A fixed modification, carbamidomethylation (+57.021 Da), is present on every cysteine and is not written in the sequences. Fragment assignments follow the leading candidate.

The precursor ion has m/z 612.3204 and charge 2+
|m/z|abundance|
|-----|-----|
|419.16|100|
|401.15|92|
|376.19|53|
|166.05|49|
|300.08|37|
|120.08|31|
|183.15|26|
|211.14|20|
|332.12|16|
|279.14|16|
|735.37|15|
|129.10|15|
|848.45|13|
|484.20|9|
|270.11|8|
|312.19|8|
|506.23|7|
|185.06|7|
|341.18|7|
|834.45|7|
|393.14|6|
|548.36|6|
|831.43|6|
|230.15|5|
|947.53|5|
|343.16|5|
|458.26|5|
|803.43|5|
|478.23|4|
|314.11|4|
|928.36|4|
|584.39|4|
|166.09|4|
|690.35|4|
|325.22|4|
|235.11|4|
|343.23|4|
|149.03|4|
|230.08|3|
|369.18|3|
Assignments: y1 at 166.05 | y2 at 279.14 | y3 at 376.19 | b2 at 230.15 | b3 at 343.23 | b4 at 458.26 | b6 at 735.37 | b7 at 848.45 | y3-CH4SO at 312.19 | b3-H2O at 325.22 | b7-NH3 at 831.43 | int. IDN at 343.16 | int. DNY at 393.14 | int. IDNY at 506.23
Potential peptides:
1. TKIDNYIPIM[+15.9949] | 99%
Molecular formula: C55H90N12O17S; Explained intensity: 31%; Cleavages seen: 7 of 9; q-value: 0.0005; Organism: Caenorhabditis elegans; Order not shown by the fragments: T1-K2, N5-Y6

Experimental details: The biological source of the sample is Caenorhabditis elegans. The proteins underwent chymotrypsin digestion.